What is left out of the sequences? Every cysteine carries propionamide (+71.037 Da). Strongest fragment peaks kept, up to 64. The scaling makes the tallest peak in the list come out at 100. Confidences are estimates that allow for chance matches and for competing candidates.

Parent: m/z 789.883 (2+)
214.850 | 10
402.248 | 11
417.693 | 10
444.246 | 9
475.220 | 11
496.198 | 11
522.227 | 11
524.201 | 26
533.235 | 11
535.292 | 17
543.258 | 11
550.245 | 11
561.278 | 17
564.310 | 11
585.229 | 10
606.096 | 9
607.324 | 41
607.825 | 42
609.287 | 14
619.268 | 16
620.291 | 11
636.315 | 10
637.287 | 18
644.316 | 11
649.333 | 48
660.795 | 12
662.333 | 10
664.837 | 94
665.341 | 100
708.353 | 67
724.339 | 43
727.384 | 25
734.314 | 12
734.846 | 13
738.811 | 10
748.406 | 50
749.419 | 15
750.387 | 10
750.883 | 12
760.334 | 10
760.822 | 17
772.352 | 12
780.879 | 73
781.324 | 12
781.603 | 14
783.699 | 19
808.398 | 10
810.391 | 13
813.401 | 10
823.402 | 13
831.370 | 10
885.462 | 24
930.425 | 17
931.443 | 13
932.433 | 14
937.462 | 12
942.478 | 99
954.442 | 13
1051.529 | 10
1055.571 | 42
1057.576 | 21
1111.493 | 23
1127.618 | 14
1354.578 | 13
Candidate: YSN(deam)SALGHVNCTIK 0.98
Monoisotopic mass: 1577.7508 Da
Intensity explained: 57%
Cleavages seen: 9 of 13
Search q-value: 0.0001
Taxon: Homo sapiens
Identified fragments:
- 535.292: y4
- 649.333: y5
- 748.406: y6
- 885.462: y7
- 942.478: y8
- 1055.571: y9
- 607.324: y11++
- 664.837: y12++
- 708.353: y13++
- 524.201: b5
- 637.287: b6
- 831.370: b8
- 930.425: b9
- 619.268: b6-H2O
- 609.287: a6
- 780.879: p-H2O++
- 607.825: y11++ isotope
- 665.341: y12++ isotope

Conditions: Taxonomy: Homo sapiens. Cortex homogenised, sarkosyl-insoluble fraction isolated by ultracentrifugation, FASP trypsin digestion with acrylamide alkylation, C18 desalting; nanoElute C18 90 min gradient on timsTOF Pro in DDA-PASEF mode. Sample details: material: cerebral cortex; clinical group: chronic traumatic encephalopathy; extract: sarkosyl-insoluble fraction. enzyme=trypsin. These spectra were measured on timsTOF Pro.